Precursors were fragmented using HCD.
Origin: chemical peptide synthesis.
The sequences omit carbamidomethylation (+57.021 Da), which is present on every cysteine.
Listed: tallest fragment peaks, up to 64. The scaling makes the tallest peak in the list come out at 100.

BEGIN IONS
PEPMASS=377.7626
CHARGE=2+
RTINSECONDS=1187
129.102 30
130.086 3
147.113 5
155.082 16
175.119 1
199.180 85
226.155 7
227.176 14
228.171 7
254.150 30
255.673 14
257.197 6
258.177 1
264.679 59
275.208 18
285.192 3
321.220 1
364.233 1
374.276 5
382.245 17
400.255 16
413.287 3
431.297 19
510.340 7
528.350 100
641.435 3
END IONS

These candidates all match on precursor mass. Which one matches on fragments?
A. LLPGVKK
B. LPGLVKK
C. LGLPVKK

It's A: LLPGVKK. b and y ion matches: 9 for A, 5 for B and 5 for C.

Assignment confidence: 99%
Explained peaks:
y1 +K 147.113
y2 +K 275.208
y3 +V 374.276
y4 +G 431.297
y5 +P 528.350
y5(2+) 264.679
y6 +L 641.435
y6(2+) 321.220
b2 +LL 227.176
y1-H2O 129.102
y1-NH3 130.086
y2-H2O 257.197
y4-H2O 413.287
a2 199.180
PG internal 155.082
VK internal 228.171
PGV internal 254.150
GVK internal 285.192
PGVK internal 382.245